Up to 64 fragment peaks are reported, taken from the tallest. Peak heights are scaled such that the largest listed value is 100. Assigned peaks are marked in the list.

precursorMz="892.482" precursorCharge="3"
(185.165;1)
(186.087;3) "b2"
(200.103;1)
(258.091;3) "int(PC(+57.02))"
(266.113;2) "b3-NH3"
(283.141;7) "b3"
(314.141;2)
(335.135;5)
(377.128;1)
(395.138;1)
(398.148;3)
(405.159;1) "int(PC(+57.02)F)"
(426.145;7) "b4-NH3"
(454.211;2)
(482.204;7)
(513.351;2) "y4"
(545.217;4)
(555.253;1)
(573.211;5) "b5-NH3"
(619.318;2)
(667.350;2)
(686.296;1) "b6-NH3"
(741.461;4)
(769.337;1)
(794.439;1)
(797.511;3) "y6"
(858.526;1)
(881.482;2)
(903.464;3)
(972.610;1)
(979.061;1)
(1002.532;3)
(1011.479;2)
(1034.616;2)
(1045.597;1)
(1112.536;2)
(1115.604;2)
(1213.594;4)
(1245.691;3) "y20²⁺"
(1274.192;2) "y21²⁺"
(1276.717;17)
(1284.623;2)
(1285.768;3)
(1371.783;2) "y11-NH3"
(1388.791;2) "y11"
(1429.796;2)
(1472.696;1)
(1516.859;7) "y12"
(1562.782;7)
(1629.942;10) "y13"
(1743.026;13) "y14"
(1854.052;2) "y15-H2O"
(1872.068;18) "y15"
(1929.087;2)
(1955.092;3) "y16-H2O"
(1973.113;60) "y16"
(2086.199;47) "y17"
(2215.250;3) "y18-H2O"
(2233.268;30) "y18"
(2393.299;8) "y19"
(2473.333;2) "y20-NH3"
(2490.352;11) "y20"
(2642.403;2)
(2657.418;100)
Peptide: QGPC(+57.02)FLTELIQTIFTEQRPKIR (confident)
Modifications: carbamidomethylation on C4; Chemical formula: C120H195N33O34S; Monoisotopic mass: 2674.4265 Da; Intensity explained: 56%; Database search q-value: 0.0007; From protein: Vitellogenin (NEMVEDRAFT_v1g205229, A7S177); Measured neutral mass: 2674.424 Da

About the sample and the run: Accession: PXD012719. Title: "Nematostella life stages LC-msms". Sample organism: Nematostella vectensis. Enzyme used for proteolysis: trypsin. Recorded on Q Exactive. Peaks come from MaxQuant's processed lists, in which most multiply charged fragments are given as 1+.